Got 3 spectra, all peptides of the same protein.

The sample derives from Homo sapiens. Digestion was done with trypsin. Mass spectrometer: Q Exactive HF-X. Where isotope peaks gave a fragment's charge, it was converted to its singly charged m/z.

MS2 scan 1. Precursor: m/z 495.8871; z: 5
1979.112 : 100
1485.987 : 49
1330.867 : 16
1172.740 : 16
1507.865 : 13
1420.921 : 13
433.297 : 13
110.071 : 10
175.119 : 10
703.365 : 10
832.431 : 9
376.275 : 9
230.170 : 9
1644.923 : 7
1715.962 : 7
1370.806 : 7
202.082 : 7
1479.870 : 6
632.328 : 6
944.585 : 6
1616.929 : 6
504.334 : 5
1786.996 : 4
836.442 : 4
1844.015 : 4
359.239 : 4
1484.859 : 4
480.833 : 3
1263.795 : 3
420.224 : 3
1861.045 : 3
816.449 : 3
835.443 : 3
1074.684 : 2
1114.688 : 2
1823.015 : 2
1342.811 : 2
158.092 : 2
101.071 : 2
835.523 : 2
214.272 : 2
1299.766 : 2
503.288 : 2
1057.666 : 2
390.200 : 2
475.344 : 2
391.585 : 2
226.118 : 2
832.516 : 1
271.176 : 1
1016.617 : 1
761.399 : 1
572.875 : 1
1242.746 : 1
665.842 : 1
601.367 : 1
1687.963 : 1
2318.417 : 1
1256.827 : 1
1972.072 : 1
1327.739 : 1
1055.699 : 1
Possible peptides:
  [TMT6plex]-EVEK[TMT6plex]LGQGAHHAAGQAGK[TMT6plex] [99%]
Peak assignments: {"101.07": "imm Q", "110.07": "imm H", "230.17": "tag ion", "376.28": "y1", "433.30": "y2", "503.29": "b10(3+)", "504.33": "y3", "944.59": "b4", "1057.67": "b5", "1114.69": "b6", "1242.75": "b7", "1299.77": "b8", "1342.81": "a9", "1370.81": "b9", "1479.87": "a10", "1507.87": "b10", "1616.93": "a11", "1644.92": "b11", "1687.96": "a12", "1715.96": "b12", "1787.00": "b13", "1844.02": "b14", "1972.07": "b15"}

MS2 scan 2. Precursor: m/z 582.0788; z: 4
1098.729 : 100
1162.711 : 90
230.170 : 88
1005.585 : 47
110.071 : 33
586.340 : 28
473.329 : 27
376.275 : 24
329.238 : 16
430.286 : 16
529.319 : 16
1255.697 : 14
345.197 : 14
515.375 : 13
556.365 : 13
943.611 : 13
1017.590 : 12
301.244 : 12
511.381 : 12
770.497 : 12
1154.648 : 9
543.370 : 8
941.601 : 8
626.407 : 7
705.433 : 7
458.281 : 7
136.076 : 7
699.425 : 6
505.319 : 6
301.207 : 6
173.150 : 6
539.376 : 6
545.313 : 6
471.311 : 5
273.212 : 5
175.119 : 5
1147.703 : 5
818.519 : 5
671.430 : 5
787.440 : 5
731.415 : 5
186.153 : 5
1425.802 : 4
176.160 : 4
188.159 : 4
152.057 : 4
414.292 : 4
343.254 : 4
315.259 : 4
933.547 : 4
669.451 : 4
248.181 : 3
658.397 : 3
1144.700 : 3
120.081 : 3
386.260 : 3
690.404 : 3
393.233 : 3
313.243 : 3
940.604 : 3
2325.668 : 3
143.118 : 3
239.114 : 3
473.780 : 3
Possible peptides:
  [TMT6plex]-ALDGINSGITHAGREVEK[TMT6plex] [99%]
Peak assignments: {"110.07": "imm H", "230.17": "tag ion", "273.21": "a1", "301.21": "b1", "376.28": "y1", "414.29": "b2", "473.78": "y6(2+)", "505.32": "y2", "529.32": "b3", "586.34": "b4", "671.43": "a5", "699.43": "b5", "1017.59": "y7", "1154.65": "y8", "1255.70": "y9", "1425.80": "y11"}

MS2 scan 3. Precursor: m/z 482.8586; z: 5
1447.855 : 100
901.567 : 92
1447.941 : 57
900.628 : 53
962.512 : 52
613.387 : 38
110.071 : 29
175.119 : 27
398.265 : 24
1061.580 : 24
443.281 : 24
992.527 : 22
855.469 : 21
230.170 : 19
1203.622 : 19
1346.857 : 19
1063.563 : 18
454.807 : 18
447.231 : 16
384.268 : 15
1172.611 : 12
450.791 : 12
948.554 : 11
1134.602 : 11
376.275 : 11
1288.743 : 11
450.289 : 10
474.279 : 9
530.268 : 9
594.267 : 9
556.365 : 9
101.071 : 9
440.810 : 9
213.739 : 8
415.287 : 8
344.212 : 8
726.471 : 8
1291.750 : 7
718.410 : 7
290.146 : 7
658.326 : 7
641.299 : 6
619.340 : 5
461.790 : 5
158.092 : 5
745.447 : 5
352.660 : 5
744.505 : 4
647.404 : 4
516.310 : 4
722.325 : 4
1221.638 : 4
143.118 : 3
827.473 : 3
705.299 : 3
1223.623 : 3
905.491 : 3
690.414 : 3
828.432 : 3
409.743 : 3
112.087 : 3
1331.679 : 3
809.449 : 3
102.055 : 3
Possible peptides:
  [TMT6plex]-FGQGVHHAASQVGK[TMT6plex]EEDR [99%]
Peak assignments: {"101.07": "imm Q", "102.06": "imm E", "110.07": "imm H", "112.09": "imm R-NH3", "158.09": "y1-NH3", "175.12": "y1", "230.17": "tag ion", "290.15": "y2", "619.34": "b4", "690.41": "a5", "718.41": "b5", "827.47": "a6", "855.47": "b6", "905.49": "y5", "962.51": "y6", "992.53": "b7", "1061.58": "y7", "1063.56": "b8", "1134.60": "b9", "1172.61": "y8-NH3", "1203.62": "b10-H2O", "1221.64": "b10", "1331.68": "b11-H2O"}

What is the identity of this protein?
Suprabasin (SBSN, Q6UWP8).

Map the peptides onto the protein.
ALDGINSGITHAGREVEK (50-67), FGQGVHHAASQVGKEEDR (386-403), EVEKLGQGAHHAAGQAGK (508-525).

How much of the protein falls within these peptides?
54 of 590 residues covered (9%).